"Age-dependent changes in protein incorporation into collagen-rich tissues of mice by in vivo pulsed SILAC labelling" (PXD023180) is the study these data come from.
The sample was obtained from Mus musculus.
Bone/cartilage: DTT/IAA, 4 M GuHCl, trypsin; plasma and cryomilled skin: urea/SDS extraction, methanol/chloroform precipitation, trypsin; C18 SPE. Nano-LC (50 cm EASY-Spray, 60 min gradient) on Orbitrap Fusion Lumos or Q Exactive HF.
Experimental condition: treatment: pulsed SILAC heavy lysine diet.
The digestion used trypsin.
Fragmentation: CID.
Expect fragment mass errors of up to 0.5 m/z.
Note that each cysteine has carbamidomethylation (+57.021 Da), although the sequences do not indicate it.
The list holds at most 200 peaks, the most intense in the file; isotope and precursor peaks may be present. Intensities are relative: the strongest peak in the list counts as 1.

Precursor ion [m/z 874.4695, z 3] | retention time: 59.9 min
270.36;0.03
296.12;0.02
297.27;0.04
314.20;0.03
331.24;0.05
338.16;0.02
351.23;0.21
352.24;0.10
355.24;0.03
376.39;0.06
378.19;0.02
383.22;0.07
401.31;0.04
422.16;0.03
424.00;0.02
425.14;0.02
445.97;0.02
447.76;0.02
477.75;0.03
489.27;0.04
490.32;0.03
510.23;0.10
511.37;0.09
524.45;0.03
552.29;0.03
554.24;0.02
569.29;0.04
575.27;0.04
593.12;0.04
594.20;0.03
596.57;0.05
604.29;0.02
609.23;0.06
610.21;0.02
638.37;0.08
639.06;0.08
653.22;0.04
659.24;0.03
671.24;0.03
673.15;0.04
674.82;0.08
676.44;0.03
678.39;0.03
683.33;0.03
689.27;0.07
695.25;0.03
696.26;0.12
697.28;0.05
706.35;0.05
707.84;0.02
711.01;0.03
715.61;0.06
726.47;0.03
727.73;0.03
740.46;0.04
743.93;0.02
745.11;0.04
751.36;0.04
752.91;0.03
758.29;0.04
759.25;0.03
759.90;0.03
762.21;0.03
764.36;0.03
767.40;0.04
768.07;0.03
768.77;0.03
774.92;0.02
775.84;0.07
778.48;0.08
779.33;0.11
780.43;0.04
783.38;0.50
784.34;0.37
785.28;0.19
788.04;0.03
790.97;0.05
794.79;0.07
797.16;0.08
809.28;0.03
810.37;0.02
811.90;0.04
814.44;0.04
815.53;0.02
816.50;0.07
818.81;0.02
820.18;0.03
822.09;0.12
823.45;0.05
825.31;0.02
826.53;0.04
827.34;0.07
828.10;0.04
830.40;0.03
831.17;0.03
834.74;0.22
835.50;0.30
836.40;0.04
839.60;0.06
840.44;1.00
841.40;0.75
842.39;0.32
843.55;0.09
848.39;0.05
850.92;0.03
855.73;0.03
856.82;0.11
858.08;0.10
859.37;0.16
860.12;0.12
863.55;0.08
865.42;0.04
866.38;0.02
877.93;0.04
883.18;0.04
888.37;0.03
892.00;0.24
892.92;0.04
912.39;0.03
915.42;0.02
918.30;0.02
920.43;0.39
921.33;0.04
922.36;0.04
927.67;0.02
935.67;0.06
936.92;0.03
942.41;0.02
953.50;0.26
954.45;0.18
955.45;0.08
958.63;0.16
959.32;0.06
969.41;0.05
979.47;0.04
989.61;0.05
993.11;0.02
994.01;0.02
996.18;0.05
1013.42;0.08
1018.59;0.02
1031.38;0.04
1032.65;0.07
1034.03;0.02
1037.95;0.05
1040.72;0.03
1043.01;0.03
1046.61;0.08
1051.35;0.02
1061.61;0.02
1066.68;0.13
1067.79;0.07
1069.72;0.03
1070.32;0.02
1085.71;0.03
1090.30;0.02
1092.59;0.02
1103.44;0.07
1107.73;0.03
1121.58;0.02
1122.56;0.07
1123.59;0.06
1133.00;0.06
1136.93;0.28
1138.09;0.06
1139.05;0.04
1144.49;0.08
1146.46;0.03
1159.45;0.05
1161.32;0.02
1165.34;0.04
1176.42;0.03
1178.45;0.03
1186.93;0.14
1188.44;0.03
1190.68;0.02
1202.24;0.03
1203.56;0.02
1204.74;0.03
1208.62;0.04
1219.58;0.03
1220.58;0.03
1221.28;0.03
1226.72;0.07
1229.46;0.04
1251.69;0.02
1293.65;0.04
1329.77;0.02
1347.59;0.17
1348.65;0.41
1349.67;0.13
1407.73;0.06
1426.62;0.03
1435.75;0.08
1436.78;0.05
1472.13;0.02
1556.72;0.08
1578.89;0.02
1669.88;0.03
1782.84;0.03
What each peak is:
m/z 840.44: y8
m/z 783.38: y7
m/z 920.43: b16²⁺
m/z 953.50: y9
m/z 834.74: b14²⁺
m/z 351.23: y3
m/z 954.45: y9 13C
m/z 1186.93: b21²⁺
m/z 1066.68: y10
m/z 779.33: y14²⁺
m/z 638.37: b5
m/z 778.48: b13²⁺
m/z 1067.79: y10 13C
m/z 422.16: y4
Best match: DFIYVSQDPK(+6)DQLLLGPTYATPK(+6)
Confidence: fairly high, 90%
Molecular formula: C109[13C]12H185N27O37 | Theoretical neutral mass: 2620.3827 Da | From protein: Trifunctional enzyme subunit beta, mitochondrial (Hadhb, Q99JY0) | Stretches of unproven order: D1-V5, S6-P9, K10-L13, P17-Y19, P22-K23